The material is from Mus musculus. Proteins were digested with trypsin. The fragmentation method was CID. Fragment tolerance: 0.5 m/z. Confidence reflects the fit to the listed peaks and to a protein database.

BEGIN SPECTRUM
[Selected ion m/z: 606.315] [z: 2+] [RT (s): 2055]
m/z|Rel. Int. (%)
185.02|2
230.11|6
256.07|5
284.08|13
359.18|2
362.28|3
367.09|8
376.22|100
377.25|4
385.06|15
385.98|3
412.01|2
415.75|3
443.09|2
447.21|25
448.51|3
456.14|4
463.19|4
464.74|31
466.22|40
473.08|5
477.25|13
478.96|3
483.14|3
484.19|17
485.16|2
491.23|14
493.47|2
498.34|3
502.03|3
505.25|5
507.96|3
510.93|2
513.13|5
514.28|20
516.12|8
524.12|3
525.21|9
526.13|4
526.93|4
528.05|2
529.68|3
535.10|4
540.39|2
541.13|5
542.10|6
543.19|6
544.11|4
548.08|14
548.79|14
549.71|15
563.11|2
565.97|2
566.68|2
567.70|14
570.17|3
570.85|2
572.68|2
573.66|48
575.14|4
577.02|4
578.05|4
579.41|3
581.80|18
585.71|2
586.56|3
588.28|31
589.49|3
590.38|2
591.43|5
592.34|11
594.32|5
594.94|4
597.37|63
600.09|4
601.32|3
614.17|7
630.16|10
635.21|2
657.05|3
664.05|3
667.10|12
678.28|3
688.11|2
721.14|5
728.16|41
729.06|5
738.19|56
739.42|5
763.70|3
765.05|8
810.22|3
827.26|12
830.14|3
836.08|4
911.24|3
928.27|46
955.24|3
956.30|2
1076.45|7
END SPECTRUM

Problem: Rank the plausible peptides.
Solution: [+42.0106]-AAVTVNS[+79.9663]AK[+229.1629] (confident)

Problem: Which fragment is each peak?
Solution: {"b2": 185.02, "a3": 256.07, "b3": 284.08, "y1-NH3": 359.18, "b4-H2O": 367.09, "y1": 376.22, "y1 isotope": 377.25, "b4": 385.06, "b4 isotope": 385.98, "y2": 447.21, "y6²⁺": 464.74, "b5-H2O": 466.22, "b5": 484.19, "b5 isotope": 485.16, "y7²⁺": 514.28, "y3-H3PO4": 516.12, "y8²⁺": 549.71, "precursor-H2O²⁺": 597.37, "y3": 614.17, "y4-H3PO4": 630.16, "b7-H3PO4": 667.10, "y4": 728.16, "y4 isotope": 729.06, "b8-H3PO4": 738.19, "y5": 827.26, "y6": 928.27}

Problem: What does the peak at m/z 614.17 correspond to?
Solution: m/z 614.17 is identified as y3, representing the last 3 residues (SAK), charge 1+.

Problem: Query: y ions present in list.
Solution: y1, y2, y3, y4, y5, y6, y7 and y8.